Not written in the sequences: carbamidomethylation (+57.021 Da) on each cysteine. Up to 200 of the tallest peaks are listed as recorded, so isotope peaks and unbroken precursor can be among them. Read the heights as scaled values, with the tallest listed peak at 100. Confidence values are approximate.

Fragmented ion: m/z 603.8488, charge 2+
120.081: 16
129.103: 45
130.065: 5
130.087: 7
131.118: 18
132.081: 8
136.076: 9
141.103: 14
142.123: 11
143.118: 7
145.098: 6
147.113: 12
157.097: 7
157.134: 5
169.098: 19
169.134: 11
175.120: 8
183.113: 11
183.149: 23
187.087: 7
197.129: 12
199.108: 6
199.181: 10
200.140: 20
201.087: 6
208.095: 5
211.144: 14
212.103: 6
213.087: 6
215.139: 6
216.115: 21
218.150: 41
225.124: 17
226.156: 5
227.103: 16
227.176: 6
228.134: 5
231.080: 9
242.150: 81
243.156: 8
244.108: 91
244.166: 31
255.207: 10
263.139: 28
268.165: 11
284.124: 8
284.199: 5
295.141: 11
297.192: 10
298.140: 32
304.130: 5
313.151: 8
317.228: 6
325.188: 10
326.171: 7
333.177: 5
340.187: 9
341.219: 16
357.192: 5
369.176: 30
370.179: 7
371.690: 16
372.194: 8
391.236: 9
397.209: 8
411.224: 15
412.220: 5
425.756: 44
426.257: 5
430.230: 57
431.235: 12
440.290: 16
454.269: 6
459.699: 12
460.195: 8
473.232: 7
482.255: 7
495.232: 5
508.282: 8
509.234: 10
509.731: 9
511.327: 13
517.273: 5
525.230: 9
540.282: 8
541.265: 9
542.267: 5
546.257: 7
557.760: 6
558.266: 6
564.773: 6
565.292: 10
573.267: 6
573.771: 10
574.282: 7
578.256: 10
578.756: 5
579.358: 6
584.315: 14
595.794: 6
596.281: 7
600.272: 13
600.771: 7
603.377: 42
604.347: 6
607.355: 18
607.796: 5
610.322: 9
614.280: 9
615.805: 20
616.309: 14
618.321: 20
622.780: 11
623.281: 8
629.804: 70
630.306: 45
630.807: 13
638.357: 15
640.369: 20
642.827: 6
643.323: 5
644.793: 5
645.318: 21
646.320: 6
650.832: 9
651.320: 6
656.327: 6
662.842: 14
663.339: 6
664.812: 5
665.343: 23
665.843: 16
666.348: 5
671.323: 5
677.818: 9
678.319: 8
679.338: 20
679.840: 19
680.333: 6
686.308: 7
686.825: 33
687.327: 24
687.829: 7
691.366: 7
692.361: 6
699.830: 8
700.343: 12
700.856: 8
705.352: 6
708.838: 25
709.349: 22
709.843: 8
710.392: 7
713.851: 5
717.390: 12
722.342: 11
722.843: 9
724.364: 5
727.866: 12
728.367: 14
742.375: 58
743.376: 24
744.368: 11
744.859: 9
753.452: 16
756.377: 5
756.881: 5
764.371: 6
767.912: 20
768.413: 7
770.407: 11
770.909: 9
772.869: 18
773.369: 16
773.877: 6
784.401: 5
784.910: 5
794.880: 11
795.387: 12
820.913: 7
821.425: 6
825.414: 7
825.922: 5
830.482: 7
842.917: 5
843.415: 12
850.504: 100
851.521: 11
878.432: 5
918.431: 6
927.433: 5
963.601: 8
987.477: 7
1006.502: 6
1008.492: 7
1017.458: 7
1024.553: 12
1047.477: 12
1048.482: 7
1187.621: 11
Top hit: GWLPLEAPVPK
Confidence: firm, 99%
Modifications: none
Elemental formula: C59H91N13O14
Bond coverage: 8 of 10
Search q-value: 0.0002
Observed mass: 1205.683 Da
Order not fixed by the main ion series: G1-W2, P8-V9
Fragment matches: y8 (850.504), b2 (244.108), y1-H2O (129.103), y8^2 (425.756), internal EAP (298.140), y2 (244.166), a2 (216.115), y6 (640.369), y7 (753.452), y4 (440.290), internal PLEA (411.224), y5 (511.327), y1 (147.113), internal APV (268.165), internal PLE (340.187), internal EAPV (397.209), y1-NH3 (130.087), y2-H2O (226.156), y8^2+i (426.257), b3 (357.192)

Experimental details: The sample derives from Moorella thermoacetica ATCC 39073. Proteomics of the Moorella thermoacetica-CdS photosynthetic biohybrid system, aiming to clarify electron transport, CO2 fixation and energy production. Digestion enzyme: trypsin. Mass spectrometer Orbitrap Fusion Lumos, fragmentation HCD.